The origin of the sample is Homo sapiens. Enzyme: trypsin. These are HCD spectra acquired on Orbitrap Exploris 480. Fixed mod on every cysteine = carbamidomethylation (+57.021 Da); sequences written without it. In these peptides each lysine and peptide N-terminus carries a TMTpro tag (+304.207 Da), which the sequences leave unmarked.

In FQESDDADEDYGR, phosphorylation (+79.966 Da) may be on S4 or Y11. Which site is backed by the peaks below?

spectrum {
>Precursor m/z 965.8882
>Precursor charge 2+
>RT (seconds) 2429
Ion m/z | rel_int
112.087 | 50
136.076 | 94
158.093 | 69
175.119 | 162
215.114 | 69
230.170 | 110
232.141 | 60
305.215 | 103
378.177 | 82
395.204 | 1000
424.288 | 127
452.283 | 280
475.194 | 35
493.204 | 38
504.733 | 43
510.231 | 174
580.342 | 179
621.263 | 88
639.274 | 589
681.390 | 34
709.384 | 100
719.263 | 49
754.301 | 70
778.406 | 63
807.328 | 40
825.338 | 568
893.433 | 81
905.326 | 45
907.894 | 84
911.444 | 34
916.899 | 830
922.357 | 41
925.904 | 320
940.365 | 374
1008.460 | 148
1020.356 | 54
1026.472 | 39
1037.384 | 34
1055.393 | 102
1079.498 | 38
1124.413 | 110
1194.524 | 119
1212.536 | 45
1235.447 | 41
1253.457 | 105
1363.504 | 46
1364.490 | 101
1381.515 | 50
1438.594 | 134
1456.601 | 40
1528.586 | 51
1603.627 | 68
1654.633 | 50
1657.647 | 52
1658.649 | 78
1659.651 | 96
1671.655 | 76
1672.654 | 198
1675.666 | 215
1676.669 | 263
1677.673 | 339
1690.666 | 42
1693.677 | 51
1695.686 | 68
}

The answer is S4, corresponding to FQES[Phospho]DDADEDYGR. What is seen for y3 at 395.204, y5 at 639.274 and y7 at 825.338 fits S4 and does not fit Y11.

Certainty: very strong, 99%
Matched peaks:
- y1, 175.119
- y2, 232.141
- y3, 395.204
- y4, 510.231
- y5, 639.274
- y6, 754.301
- y7, 825.338
- y8, 940.365
- y9, 1055.393
- b1, 452.283
- b2, 580.342
- b3, 709.384
- y1-NH3, 158.093
- y2-NH3, 215.114
- y3-NH3, 378.177
- y4-NH3, 493.204
- y5-H2O, 621.263
- y7-H2O, 807.328
- y8-H2O, 922.357
- y9-H2O, 1037.384
- y10-H3PO4, 1124.413
- y11-H3PO4, 1253.457
- y12-H3PO4, 1381.515
- b4-H3PO4, 778.406
- b5-H3PO4, 893.433
- b6-H3PO4, 1008.460
- b7-H3PO4, 1079.498
- b8-H3PO4, 1194.524
- b10-H3PO4, 1438.594
- a1, 424.288
- a3, 681.390
- p-H3PO4++, 916.899
- imm R-NH3, 112.087
- imm Y, 136.076
- tag ion, 305.215